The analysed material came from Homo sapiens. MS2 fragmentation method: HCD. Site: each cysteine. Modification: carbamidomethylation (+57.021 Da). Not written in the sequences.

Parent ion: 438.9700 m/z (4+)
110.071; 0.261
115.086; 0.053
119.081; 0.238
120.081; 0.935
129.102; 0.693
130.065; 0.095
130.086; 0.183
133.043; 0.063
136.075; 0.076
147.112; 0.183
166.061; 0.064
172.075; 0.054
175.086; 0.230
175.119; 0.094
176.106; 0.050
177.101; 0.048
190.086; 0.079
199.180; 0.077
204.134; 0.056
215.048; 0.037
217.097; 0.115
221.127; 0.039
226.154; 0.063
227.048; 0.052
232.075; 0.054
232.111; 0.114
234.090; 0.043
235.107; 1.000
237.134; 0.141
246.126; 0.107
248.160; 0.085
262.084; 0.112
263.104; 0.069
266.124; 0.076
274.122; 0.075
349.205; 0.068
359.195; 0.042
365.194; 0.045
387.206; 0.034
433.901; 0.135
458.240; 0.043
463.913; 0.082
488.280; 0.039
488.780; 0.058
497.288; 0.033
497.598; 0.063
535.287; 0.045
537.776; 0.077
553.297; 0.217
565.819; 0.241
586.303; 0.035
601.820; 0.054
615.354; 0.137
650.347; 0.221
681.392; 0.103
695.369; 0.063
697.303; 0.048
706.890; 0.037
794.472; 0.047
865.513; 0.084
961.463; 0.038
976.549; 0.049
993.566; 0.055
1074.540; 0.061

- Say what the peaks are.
  147.112 is y1, 248.160 is y2, 349.205 is y3, 553.297 is y5, 681.392 is y6, 794.472 is y7, 865.513 is y8, 993.566 is y9, 497.288 is y9 2+, 565.819 is y10 2+, 615.354 is y11 2+, 695.369 is y12 2+, 463.913 is y12 3+, 497.598 is y13 3+, 263.104 is b2, 129.102 is y1-H2O, 130.086 is y1-NH3, 535.287 is y5-H2O, 976.549 is y9-NH3, 488.280 is y9-H2O 2+, 488.780 is y9-NH3 2+, 235.107 is a2, 234.090 is internal TC-CO, 237.134 is internal VH, 262.084 is internal TC, 266.124 is internal HQ, 365.194 is internal VHQ, 110.071 is imm. H, 120.081 is imm. F, 133.043 is imm. C(cam)

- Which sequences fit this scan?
  #1 DFTCVHQALKGFTTK | 90%